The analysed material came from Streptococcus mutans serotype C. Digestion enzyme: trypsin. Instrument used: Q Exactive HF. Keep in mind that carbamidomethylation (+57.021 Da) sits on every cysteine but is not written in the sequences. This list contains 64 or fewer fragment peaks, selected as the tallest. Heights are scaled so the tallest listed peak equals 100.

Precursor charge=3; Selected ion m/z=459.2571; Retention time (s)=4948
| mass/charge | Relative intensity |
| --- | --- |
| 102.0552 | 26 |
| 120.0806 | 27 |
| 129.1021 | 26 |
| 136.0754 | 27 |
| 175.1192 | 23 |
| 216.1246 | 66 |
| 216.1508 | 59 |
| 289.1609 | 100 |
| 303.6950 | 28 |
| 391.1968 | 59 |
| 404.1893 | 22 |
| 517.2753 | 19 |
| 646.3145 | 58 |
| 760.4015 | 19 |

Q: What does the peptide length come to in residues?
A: Its length is 11 residues.

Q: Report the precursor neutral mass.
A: Subtract 1.00728 from the m/z and multiply the result by 3: 1374.749 Da.

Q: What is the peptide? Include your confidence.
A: VYQIILEIDNR [near certain]

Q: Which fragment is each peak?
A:
immonium E	102.0552
immonium Y	136.0754
y1	175.1192
y2	289.1609
b3	391.1968
y3	404.1893
y4	517.2753
y5	646.3145

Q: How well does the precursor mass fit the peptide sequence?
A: Computed m/z 459.2575, giving -0.9 ppm error.